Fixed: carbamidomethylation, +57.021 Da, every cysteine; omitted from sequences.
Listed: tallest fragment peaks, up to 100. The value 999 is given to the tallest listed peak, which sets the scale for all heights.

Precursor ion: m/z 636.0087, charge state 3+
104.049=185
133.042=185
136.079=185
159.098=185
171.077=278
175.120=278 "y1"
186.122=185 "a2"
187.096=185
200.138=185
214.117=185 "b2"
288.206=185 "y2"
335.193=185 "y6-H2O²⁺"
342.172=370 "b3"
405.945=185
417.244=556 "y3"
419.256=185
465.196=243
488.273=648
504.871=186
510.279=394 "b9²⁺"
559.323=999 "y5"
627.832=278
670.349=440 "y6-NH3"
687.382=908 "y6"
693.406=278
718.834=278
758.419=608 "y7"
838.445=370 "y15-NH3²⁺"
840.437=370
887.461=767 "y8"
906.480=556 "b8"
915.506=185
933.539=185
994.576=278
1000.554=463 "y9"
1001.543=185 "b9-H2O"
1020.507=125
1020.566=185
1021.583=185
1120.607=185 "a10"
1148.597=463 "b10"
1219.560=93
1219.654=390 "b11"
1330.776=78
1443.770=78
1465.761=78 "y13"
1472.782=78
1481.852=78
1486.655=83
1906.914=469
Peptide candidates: {"NVQVHQSILEAQAAELR": "very high"}
Modified residues: none; Calculated monoisotopic mass: 1905.0068 Da; Precursor error: -1.3 ppm; Intensity explained: 59%; Bond coverage: 11 of 16; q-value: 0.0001; Residues whose order the peaks leave open: N1-V2, H5-I8

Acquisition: Sample details: organism: Schwanniomyces etchellsii; strain: CECT 11406; material: yeast cells. The proteins underwent trypsin digestion. The mass spectrometer was TripleTOF 6600+.